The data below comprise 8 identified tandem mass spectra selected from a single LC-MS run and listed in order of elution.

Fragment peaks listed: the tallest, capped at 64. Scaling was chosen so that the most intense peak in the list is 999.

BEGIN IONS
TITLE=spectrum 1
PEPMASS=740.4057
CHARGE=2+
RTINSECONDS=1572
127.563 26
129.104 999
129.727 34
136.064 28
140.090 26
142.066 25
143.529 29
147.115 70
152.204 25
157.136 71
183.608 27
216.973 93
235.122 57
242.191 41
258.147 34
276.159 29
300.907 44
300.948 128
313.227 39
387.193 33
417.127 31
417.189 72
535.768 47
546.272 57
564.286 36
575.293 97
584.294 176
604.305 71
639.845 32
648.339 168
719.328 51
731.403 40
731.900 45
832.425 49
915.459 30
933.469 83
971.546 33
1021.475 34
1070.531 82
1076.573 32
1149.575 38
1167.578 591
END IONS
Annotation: 147.12 y1 +K, 276.16 y2 +E, 604.31 y5 +AEQ, 719.33 y6 +D, 832.43 y7 +L, 933.47 y8 +T, 1070.53 y9 +H, 535.77 y9²⁺, 1167.58 y10 +P, 584.29 y10²⁺, 648.34 y11²⁺ +K, 313.23 b3 +ALK, 1076.57 b10, 129.10 y1-H2O, 258.15 y2-H2O, 387.19 y3-NH3, 915.46 y8-H2O, 1149.58 y10-H2O, 575.29 y10-H2O²⁺, 157.14 a2, 731.40 p-H2O²⁺, 731.90 p-NH3²⁺, 235.12 PH internal, 242.19 LK internal, 564.29 PHTLD internal
Assignment: ALKPHTLDAEQEK
ID confidence: 99%
Next best: -
Modified residues: none
Calculated monoisotopic mass: 1478.7729 Da

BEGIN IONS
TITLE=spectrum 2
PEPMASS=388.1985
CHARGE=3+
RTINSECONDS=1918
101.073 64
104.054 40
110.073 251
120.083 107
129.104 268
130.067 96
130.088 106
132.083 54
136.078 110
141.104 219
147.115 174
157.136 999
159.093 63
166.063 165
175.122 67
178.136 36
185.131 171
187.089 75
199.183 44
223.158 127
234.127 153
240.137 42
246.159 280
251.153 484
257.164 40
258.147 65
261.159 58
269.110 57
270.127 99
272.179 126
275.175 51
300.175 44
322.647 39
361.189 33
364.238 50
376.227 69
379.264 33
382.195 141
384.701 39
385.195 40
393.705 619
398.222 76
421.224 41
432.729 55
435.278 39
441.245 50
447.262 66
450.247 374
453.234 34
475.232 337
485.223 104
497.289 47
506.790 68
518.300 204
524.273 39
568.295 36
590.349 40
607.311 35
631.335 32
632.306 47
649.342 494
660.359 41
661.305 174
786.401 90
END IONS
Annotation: 147.12 y1 +K, 261.16 y2 +N, 398.22 y3 +H, 497.29 y4 +V, 660.36 y5 +Y, 129.10 y1-H2O, 130.09 y1-NH3, 485.22 b4-H2O, 101.07 a1, 382.20 p-H2O³⁺, 110.07 Imm-H, 136.08 Imm-Y, 159.09 Imm-W
Assignment: QWTSYVHNK
ID confidence: 90%
Next best: -
Modified residues: none
Calculated monoisotopic mass: 1161.5567 Da

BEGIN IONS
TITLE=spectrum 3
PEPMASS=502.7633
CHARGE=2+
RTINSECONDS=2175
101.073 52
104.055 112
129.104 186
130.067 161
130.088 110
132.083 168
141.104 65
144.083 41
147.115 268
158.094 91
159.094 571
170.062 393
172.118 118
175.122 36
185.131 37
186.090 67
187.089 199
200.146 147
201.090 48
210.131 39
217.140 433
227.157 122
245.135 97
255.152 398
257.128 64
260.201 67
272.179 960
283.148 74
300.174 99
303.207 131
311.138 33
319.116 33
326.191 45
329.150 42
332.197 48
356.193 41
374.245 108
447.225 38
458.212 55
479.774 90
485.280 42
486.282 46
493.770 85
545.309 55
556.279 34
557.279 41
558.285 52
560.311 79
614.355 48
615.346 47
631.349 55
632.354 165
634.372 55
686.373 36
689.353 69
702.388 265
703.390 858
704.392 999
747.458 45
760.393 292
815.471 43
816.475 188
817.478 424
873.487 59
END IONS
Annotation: 147.12 y1 +K, 332.20 y3 +NA, 447.23 y4 +D, 560.31 y5 +I, 689.35 y6 +E, 760.39 y7 +A, 873.49 y8 +L, 245.14 b2 +ML, 129.10 y1-H2O, 130.09 y1-NH3, 217.14 a2, 104.06 Imm-M
Assignment: MLAEIDNAK
ID confidence: 99%
Next best: -
Modified residues: none
Calculated monoisotopic mass: 1003.5008 Da
Apparently also in the isolation window: WIAEQAGVK (2+), giving 300.17 b2, 303.21 y3, 374.25 y4, 631.35 y6, 702.39 y7, 815.47 y8

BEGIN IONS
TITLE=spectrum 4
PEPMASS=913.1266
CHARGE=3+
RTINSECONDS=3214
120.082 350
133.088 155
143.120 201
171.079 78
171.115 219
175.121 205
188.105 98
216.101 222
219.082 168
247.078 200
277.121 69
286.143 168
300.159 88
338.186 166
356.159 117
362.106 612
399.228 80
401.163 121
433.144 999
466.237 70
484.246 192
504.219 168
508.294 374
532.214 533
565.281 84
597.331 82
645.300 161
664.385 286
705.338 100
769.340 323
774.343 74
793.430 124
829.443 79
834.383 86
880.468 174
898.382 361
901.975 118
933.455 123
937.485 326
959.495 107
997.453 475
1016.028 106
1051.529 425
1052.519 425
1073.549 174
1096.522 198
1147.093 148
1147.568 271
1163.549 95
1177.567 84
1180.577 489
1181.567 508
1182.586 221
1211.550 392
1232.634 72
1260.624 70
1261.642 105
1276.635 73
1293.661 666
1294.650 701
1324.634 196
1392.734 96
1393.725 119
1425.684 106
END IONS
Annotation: 175.12 y1 +R, 1232.63 y11, 901.98 y17²⁺, 959.50 y18²⁺ +D, 1016.03 y19²⁺ +L, 1073.55 y20²⁺ +D, 1147.09 y21²⁺ +F, 1182.59 y22²⁺ +A, 1261.64 y24²⁺ +SA, 216.10 b2 +NT, 356.16 b4-H2O, 1180.58 b23-NH3²⁺, 188.11 a2, 120.08 Imm-F
Assignment: NTSAAFDLDGSIDVVNDGKNELTVSR
ID confidence: 90%
Next best: -
Modified residues: none
Calculated monoisotopic mass: 2736.3202 Da
Apparently also in the isolation window: DMDAVLENGSEGVGLYR (2+), giving 247.08 b2, 338.19 y2, 362.11 b3, 433.14 b4, 508.29 y4, 532.21 b5, 645.30 b6, 664.39 y6, 774.34 b7, 793.43 y7, 880.47 y8, 937.49 y9, 1051.53 y10, 1293.66 y12, 1392.73 y13

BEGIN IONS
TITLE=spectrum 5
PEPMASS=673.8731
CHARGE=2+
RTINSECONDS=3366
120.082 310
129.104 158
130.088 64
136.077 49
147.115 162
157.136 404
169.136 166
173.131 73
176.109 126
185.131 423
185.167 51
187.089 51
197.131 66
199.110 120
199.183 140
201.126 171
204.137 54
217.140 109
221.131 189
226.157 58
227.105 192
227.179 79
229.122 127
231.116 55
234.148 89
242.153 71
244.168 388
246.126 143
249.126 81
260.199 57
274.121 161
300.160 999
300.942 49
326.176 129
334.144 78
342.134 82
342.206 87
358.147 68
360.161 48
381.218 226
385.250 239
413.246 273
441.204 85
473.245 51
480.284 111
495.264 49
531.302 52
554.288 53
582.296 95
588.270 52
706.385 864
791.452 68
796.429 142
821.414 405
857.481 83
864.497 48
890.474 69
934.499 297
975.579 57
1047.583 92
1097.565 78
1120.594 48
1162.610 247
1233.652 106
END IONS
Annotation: 147.12 y1 +K, 234.15 y2 +S, 381.22 y3 +F, 480.28 y4 +V, 706.39 y6 +PE, 821.41 y7 +D, 934.50 y8 +I, 1047.58 y9 +L, 1162.61 y10 +D, 1233.65 y11 +A, 185.13 b2 +IA, 300.16 b3 +D, 413.25 b4 +L, 129.10 y1-H2O, 130.09 y1-NH3, 157.14 a2, 385.25 a4, 199.11 PE-CO internal, 199.18 LI-CO internal, 201.13 DL-CO internal, 227.11 PE internal, 227.18 LI internal, 229.12 DL internal, 326.18 IDP internal, 342.13 DPE internal, 342.21 DLI internal, 441.20 DPEV internal, 473.25 PEVF internal, 120.08 Imm-F
Assignment: IADLIDPEVFSK
ID confidence: 99%
Next best: -
Modified residues: none
Calculated monoisotopic mass: 1345.7129 Da

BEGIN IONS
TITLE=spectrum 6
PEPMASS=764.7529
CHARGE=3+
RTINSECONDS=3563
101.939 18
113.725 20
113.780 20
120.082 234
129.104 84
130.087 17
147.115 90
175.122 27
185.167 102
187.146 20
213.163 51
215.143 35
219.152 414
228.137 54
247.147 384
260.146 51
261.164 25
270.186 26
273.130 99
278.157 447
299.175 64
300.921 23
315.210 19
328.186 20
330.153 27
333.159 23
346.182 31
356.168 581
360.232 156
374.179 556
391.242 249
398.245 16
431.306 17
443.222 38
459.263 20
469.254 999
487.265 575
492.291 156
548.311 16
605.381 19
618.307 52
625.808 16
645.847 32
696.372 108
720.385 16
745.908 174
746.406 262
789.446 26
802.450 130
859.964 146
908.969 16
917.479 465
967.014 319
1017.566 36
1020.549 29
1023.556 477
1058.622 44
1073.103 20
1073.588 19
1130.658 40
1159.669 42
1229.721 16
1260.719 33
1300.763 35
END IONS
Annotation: 175.12 y1 +R, 1020.55 y9, 645.85 y11²⁺ +NR, 696.37 y12²⁺ +T, 745.91 y13²⁺ +V, 859.96 y15²⁺ +DI, 917.48 y16²⁺ +D, 967.01 y17²⁺ +V, 1023.56 y18²⁺ +L, 247.15 b2 +FV, 360.23 b3 +L, 802.45 b7, 908.97 y16-NH3²⁺, 219.15 a2, 443.22 LVDD internal, 120.08 Imm-F, 746.41 y13²⁺ isotope
Assignment: FVLVDDIVTNRPNVASVMFR
ID confidence: 90%
Next best: -
Modified residues: none
Calculated monoisotopic mass: 2291.2096 Da
Apparently also in the isolation window: GVLTTGTEIEIVGLK (2+), giving 147.12 y1, 270.19 b3, 1058.62 y10, 1159.67 y11, 1260.72 y12

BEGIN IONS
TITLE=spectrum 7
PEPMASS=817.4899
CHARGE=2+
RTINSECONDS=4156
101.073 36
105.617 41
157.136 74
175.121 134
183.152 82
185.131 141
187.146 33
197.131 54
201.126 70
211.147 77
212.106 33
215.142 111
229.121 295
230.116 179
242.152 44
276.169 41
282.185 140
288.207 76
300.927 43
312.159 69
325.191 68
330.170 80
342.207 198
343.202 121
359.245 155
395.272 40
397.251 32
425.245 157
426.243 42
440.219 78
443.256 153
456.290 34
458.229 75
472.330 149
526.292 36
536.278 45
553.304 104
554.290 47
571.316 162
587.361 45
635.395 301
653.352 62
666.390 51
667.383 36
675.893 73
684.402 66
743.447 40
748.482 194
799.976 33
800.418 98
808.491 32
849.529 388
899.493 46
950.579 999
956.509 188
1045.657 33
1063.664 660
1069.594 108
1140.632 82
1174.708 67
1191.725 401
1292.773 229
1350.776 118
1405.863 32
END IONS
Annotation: 175.12 y1 +R, 288.21 y2 +L, 359.25 y3 +A, 472.33 y4 +L, 635.40 y5 +Y, 748.48 y6 +L, 849.53 y7 +T, 950.58 y8 +T, 1063.66 y9 +L, 1191.73 y10 +Q, 1292.77 y11 +T, 1405.86 y12 +L, 229.12 b2 +LD, 342.21 b3 +L, 443.26 b4 +T, 571.32 b5 +Q, 684.40 b6 +L, 1045.66 y9-H2O, 1174.71 y10-NH3, 587.36 y10-H2O²⁺, 425.25 b4-H2O, 553.30 b5-H2O, 554.29 b5-NH3, 666.39 b6-H2O, 201.13 a2, 808.49 p-H2O²⁺, 157.14 LA-CO internal, 185.13 LA internal, 187.15 LT-CO internal, 197.13 LT-H2O internal, 212.11 TQ-H2O internal, 215.14 LT internal, 230.12 TQ internal, 242.15 QL internal, 312.16 DLT-H2O internal, 325.19 LTQ-H2O internal, 330.17 DLT internal, 343.20 LTQ internal, 456.29 LTQL internal, 458.23 DLTQ internal, 101.07 Imm-Q
Assignment: LDLTQLTTLYLALR
ID confidence: 99%
Next best: -
Modified residues: none
Calculated monoisotopic mass: 1632.9451 Da

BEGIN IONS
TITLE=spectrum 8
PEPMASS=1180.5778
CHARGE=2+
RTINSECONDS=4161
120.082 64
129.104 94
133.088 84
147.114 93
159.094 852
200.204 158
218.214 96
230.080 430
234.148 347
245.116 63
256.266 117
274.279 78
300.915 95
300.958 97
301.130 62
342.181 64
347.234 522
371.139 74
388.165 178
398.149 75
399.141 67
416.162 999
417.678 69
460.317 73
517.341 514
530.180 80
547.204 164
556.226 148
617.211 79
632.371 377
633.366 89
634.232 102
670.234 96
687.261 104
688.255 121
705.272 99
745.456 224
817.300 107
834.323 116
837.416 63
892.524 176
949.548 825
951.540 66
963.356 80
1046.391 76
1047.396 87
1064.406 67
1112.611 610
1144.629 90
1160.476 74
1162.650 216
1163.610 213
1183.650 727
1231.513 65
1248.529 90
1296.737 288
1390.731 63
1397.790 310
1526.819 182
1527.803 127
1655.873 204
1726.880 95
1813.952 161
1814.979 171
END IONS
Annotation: 147.11 y1 +K, 234.15 y2 +S, 347.23 y3 +L, 460.32 y4 +I, 517.34 y5 +G, 632.37 y6 +D, 745.46 y7 +I, 892.52 y8 +F, 949.55 y9 +G, 1112.61 y10 +Y, 1183.65 y11 +A, 1296.74 y12 +L, 1397.79 y13 +T, 1526.82 y14 +E, 1655.87 y15 +E, 1813.95 y17 +SA, 230.08 b2 +DN, 416.16 b3 +W, 547.20 b4 +M, 634.23 b5 +S, 705.27 b6 +A, 834.32 b7 +E, 963.36 b8 +E, 1064.41 b9 +T, 1248.53 b11 +LA, 129.10 y1-H2O, 398.15 b3-H2O, 530.18 b4-NH3, 617.21 b5-NH3, 687.26 b6-H2O, 688.26 b6-NH3, 817.30 b7-NH3, 1046.39 b9-H2O, 1047.40 b9-NH3, 1160.48 b10-NH3, 1231.51 b11-NH3, 388.17 a3, 301.13 NW internal, 120.08 Imm-F, 159.09 Imm-W
Assignment: DNWMSAEETLAYGFIDGILSK
ID confidence: 98%
Next best: -
Modified residues: none
Calculated monoisotopic mass: 2359.1042 Da

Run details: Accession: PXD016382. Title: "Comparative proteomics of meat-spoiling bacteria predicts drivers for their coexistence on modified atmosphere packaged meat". Experimental condition: material: bacterial cells; medium: meat simulation medium; time: exponential growth phase. Protein cleavage by trypsin. The peptide ions were fragmented by HCD; the mass spectrometer was Q Exactive HF-X.